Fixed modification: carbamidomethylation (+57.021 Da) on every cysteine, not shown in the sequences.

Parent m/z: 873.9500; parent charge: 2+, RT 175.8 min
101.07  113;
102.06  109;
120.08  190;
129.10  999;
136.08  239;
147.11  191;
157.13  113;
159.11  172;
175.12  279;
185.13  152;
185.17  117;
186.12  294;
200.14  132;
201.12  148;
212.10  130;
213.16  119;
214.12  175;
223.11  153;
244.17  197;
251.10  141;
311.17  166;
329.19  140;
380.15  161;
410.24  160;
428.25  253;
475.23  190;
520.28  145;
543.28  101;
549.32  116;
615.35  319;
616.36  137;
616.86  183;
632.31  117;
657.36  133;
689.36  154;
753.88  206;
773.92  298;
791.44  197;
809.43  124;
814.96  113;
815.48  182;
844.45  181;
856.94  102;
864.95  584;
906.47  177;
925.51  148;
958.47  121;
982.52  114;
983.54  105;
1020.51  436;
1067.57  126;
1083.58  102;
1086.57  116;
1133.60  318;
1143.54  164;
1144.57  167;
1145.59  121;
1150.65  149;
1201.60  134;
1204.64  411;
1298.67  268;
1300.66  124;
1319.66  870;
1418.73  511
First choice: EAKVDALNDEINFLR (90%)
PTMs: none
Chemical formula: C76H123N21O26
Calculated mass: 1745.8948 Da
Precursor error: -5.4 ppm
Bonds covered: 11 of 14
Source protein: Keratin, type II cytoskeletal 7 (KRT7, P08729)
Location: 212-226
Organism: Homo sapiens
Stretches of unproven order: E10-I11, N12-L14
Assigned peaks:
101.07  113 <?>;
102.06  109 <a1>;
120.08  190 <imm F>;
129.10  999 <?>;
136.08  239 <?>;
147.11  191 <?>;
157.13  113 <int AL-CO>;
159.11  172 <?>;
175.12  279 <y1>;
185.13  152 <int AL>;
185.17  117 <?>;
186.12  294 <?>;
200.14  132 <int AK>;
201.12  148 <?>;
212.10  130 <?>;
213.16  119 <?>;
214.12  175 <?>;
223.11  153 <?>;
244.17  197 <?>;
251.10  141 <?>;
311.17  166 <b3-H2O>;
329.19  140 <b3>;
380.15  161 <?>;
410.24  160 <b4-H2O>;
428.25  253 <b4>;
475.23  190 <?>;
520.28  145 <?>;
543.28  101 <b5>;
549.32  116 <y4>;
615.35  319 <?>;
616.36  137 <?>;
616.86  183 <?>;
632.31  117 <?>;
657.36  133 <?>;
689.36  154 <?>;
753.88  206 <?>;
773.92  298 <y13^2>;
791.44  197 <y6>;
809.43  124 <y14^2>;
814.96  113 <?>;
815.48  182 <?>;
844.45  181 <?>;
856.94  102 <?>;
864.95  584 <parent-H2O^2>;
906.47  177 <y7>;
925.51  148 <?>;
958.47  121 <?>;
982.52  114 <?>;
983.54  105 <?>;
1020.51  436 <y8>;
1067.57  126 <?>;
1083.58  102 <?>;
1086.57  116 <?>;
1133.60  318 <y9>;
1143.54  164 <?>;
1144.57  167 <?>;
1145.59  121 <?>;
1150.65  149 <?>;
1201.60  134 <?>;
1204.64  411 <y10>;
1298.67  268 <?>;
1300.66  124 <?>;
1319.66  870 <y11>;
1418.73  511 <y12>

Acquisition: Organism(s): Homo sapiens. Experimental condition: strain: HCC1937; material: cells; extract: HLA class I bound peptides (immunoprecipitation); method: Q Exactive. Fragmentation | HCD.